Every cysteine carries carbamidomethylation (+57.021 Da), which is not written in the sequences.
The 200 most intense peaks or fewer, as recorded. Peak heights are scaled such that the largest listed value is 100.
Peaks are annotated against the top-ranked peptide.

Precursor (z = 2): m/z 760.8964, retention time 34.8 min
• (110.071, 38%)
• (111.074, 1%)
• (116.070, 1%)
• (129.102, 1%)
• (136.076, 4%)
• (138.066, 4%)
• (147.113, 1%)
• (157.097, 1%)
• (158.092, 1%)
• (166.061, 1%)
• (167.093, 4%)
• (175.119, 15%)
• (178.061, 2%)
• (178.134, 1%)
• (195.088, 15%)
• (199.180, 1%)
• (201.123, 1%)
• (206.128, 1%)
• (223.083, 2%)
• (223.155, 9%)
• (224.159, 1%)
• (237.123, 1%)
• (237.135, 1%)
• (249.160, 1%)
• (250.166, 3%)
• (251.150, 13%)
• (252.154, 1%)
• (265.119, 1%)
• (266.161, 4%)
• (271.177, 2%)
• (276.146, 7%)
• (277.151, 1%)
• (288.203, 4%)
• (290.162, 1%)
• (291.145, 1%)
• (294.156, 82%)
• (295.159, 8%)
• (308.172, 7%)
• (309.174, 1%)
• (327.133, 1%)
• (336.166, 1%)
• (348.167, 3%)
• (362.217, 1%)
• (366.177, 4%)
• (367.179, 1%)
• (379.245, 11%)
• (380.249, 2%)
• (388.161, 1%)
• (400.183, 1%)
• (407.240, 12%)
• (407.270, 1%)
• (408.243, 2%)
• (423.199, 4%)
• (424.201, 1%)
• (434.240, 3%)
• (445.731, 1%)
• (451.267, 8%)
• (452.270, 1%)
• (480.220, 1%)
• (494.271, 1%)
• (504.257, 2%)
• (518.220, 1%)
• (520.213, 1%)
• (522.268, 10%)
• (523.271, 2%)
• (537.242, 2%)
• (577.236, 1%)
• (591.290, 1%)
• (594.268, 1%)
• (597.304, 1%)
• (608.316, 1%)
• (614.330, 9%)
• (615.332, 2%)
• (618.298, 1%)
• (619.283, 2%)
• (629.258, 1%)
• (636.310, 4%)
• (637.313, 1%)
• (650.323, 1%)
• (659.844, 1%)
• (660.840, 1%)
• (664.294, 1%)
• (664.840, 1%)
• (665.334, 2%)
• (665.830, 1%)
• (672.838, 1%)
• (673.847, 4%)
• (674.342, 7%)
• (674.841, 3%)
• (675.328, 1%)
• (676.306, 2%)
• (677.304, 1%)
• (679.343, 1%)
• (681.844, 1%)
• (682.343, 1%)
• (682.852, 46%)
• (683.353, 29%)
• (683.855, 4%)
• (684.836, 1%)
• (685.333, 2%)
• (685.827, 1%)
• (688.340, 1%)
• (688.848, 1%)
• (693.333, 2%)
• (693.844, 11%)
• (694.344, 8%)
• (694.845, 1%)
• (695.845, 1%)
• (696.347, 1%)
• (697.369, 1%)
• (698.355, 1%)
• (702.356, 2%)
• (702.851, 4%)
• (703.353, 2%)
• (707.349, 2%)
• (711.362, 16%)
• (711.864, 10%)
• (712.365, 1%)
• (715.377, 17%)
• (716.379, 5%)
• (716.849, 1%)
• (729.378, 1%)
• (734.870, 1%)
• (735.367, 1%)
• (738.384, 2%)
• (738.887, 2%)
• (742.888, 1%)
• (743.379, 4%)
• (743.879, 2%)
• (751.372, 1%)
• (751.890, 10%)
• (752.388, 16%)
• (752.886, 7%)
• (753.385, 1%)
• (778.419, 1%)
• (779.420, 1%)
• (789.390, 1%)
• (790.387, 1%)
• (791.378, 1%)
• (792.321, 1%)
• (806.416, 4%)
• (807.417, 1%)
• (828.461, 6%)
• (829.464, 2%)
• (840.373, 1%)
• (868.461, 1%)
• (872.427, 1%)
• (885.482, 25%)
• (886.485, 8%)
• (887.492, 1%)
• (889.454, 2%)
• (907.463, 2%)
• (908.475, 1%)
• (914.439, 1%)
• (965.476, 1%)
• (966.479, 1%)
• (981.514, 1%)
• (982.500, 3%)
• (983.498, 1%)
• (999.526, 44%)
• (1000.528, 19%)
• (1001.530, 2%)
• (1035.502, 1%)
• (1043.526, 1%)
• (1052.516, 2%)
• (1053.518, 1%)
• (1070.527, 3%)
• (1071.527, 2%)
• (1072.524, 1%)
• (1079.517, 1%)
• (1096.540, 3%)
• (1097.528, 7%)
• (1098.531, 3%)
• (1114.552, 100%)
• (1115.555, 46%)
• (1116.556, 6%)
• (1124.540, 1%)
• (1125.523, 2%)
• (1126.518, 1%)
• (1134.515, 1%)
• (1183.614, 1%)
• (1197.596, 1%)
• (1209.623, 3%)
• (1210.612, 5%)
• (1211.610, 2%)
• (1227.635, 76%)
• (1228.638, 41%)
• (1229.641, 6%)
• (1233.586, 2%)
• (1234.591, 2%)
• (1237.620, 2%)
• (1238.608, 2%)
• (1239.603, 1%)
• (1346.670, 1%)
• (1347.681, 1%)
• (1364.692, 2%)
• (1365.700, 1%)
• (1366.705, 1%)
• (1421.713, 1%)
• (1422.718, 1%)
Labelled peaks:
ion	m/z
y_1+	175.119
y_2+	288.203
y_3+	451.267
y_4+	614.330
y_5+	715.377
y_6+	828.461
y_7+	885.482
y_8+	999.526
y_9+	1114.552
y_10+	1227.635
y_11+	1364.692
y_11++	682.852
y_12+	1421.713
y_12++	711.362
b_2+	157.097
b_3+	294.156
b_4+	407.240
b_5+	522.268
b_6+	636.310
b_7+	693.333
b_8+	806.416
b_9+	907.463
b_10+	1070.527
b_11+	1233.586
b_12+	1346.670
b_12++	673.847
y_1-NH3+	158.092
y_2-NH3+	271.177
y_3-NH3+	434.240
y_4-NH3+	597.304
y_5-H2O+	697.369
y_5-NH3+	698.355
y_7-NH3+	868.461
y_8-H2O+	981.514
y_8-NH3+	982.500
y_9-H2O+	1096.540
y_9-NH3+	1097.528
y_10-H2O+	1209.623
y_10-NH3+	1210.612
y_11-NH3++	674.342
y_12-H2O++	702.356
y_12-NH3++	702.851
b_3-H2O+	276.146
b_5-H2O+	504.257
b_6-H2O+	618.298
b_6-NH3+	619.283
b_7-NH3+	676.306
b_8-NH3+	789.390
b_9-H2O+	889.454
b_10-H2O+	1052.516
b_12-H2O++	664.840
a_2+	129.102
a_3+	266.161
a_4+	379.245
a_5+	494.271
a_6+	608.316
a_7+	665.334
a_8+	778.419
precursor-H2O++	751.890
precursor-NH3++	752.388
internal GH-CO	167.093
internal GH	195.088
internal HL-CO	223.155
internal TY-CO	237.123
internal HL	251.150
internal TY	265.119
internal GHL	308.172
internal YY	327.133
internal HLD	366.177
internal LDNG	400.183
internal GHLD	423.199
internal HLDN	480.220
imm(H)	110.071
imm(Y)	136.076
imm(H) isotope	111.074
internal HL-CO isotope	224.159
internal HL isotope	252.154
b_3-H2O+ isotope	277.151
b_3+ isotope	295.159
internal GHL isotope	309.174
internal HLD isotope	367.179
a_4+ isotope	380.249
b_4+ isotope	408.243
internal GHLD isotope	424.201
y_3+ isotope	452.270
b_5+ isotope	523.271
y_4+ isotope	615.332
b_6+ isotope	637.313
y_11-NH3++ isotope	674.841
b_7-NH3+ isotope	677.304
y_11++ isotope	683.353
y_11++ 2nd isotope	683.855
y_12-NH3++ isotope	703.353
y_12++ isotope	711.864
y_12++ 2nd isotope	712.365
y_5+ isotope	716.379
precursor-NH3++ isotope	752.886
precursor-NH3++ 2nd isotope	753.385
a_8+ isotope	779.420
b_8-NH3+ isotope	790.387
b_8+ isotope	807.417
y_6+ isotope	829.464
y_7+ isotope	886.485
y_7+ 2nd isotope	887.492
y_8-NH3+ isotope	983.498
y_8+ isotope	1000.528
y_8+ 2nd isotope	1001.530
b_10-H2O+ isotope	1053.518
b_10+ isotope	1071.527
b_10+ 2nd isotope	1072.524
y_9-NH3+ isotope	1098.531
y_9+ isotope	1115.555
y_9+ 2nd isotope	1116.556
y_10-NH3+ isotope	1211.610
y_10+ isotope	1228.638
y_10+ 2nd isotope	1229.641
b_11+ isotope	1234.591
b_12+ isotope	1347.681
y_11+ isotope	1365.700
y_11+ 2nd isotope	1366.705
y_12+ isotope	1422.718
Peptide candidates:
1) VGHLDNGLTYYIR (99%)
Calculated mass: 1519.7783 Da | Precursor error: -0.1 ppm | Matched intensity: 91% | Observed mass: 1519.778 Da

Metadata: This one is from Prevotella intermedia ATCC 25611 = DSM 20706. Recorded for this sample: strain: ATCC 25611. Digestion protease: trypsin. The experiment used Orbitrap Fusion Lumos as its mass spectrometer.